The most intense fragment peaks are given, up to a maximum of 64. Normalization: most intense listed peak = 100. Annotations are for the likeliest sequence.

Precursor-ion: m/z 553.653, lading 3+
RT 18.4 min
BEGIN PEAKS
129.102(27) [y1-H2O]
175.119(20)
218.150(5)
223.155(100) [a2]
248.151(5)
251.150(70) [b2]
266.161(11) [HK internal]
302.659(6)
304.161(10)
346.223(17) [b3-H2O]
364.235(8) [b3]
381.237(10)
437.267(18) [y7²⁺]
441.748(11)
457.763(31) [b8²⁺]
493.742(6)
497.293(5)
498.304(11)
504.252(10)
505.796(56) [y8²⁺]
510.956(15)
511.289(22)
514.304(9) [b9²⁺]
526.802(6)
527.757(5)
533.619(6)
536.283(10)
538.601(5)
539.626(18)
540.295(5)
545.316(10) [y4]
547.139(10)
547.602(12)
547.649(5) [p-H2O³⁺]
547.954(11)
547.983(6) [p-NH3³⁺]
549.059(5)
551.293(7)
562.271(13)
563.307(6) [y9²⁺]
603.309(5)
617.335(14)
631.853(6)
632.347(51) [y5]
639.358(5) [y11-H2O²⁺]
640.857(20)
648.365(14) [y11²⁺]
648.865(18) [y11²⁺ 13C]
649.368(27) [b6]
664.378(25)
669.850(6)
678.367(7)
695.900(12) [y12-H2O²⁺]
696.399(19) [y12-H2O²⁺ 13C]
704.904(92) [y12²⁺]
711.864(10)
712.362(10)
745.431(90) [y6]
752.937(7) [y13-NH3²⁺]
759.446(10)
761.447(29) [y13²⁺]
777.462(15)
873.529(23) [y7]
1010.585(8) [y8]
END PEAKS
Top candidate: HILGLDHKISNQRK
Match probability: 99%
Modifications: none | Calculated monoisotopic mass: 1657.9376 Da | Matched intensity: 67% | Backbone bonds with an ion: 9 of 13 | Protein's organism: Escherichia coli | Precursor neutral mass: 1657.937 Da

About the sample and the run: Sampled organism(s): Escherichia coli. Enzymatic digestion was performed using trypsin. Instrument for these spectra: Q Exactive.